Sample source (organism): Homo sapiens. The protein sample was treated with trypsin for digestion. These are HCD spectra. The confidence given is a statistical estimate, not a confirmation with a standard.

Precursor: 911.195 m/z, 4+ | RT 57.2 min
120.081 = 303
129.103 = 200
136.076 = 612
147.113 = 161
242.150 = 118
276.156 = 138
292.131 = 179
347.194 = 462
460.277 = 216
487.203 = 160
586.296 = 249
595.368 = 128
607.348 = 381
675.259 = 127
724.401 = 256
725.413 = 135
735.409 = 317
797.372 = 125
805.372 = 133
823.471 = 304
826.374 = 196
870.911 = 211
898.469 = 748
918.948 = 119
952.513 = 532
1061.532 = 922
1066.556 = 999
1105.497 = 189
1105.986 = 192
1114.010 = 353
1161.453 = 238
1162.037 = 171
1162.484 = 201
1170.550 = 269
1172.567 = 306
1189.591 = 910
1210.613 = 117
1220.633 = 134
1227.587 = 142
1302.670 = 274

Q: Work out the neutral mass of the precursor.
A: 3640.751 Da [(m/z − 1.00728) × 4].

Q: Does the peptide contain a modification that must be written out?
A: No, nothing to report.

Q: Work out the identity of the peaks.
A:
- imm(F), 120.081
- y1-H2O, 129.103
- imm(Y), 136.076
- y1, 147.113
- internal-IQ, 242.150
- y2, 276.156
- internal-QY, 292.131
- y3, 347.194
- y4, 460.277
- internal-LEED, 487.203
- y9-H2O++, 586.296
- y5, 607.348
- b6, 724.401
- y6, 735.409
- b7, 823.471
- b16++, 870.911
- y7, 898.469
- b8, 952.513
- y8, 1061.532
- b9, 1066.556
- b20-NH3++, 1105.497
- b20++, 1114.010
- b21-NH3++, 1162.037
- b21++, 1170.550
- y9-NH3, 1172.567
- y9, 1189.591
- b11, 1220.633
- y10, 1302.670

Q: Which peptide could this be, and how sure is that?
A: IRLPDEVENPGMNSGMLEEDLIQYYQFLAEK [99%]

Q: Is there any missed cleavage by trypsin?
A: Number missed: 1, directly after R2.

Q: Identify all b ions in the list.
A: b6, b7, b8, b9, b11, b16, b20 and b21.